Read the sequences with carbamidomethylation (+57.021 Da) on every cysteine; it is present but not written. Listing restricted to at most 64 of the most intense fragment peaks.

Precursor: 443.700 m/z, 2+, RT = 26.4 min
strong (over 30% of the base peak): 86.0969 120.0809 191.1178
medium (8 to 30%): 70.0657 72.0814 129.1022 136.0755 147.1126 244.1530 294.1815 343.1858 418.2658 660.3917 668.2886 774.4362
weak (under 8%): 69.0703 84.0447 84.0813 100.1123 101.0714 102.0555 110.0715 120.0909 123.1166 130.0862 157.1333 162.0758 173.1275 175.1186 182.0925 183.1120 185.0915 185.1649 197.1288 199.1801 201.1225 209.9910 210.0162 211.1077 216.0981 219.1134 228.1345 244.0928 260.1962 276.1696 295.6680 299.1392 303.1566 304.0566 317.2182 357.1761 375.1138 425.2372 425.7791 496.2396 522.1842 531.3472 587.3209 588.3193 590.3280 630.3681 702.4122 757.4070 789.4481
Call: AFGDSDFK
Conf.: very high, 99%
Observed mass: 885.385 Da
Stretches of unproven order: A1-F2, G3-D4, S5-D6
Annotated peaks:
* 147.1126 = y1
* 294.1815 = y2
* 496.2396 = y4
* 668.2886 = y6
* 219.1134 = b2
* 129.1022 = y1-H2O
* 130.0862 = y1-NH3
* 276.1696 = y2-H2O
* 191.1178 = a2
* 375.1138 = int. GDSD
* 84.0813 = imm(K-NH3)
* 120.0809 = imm(F)
Probably mixed in: INELTGIK [z=2] - b2 228.1345, y2 260.1962, y3 317.2182, b3 357.1761, y4 418.2658, y5 531.3472, y6 660.3917, y7 774.4362

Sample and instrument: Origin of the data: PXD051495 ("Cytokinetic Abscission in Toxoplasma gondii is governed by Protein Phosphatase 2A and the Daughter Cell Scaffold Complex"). Sample organism: Toxoplasma gondii. Proteins were digested with trypsin. The experiment used Q Exactive HF as its mass spectrometer.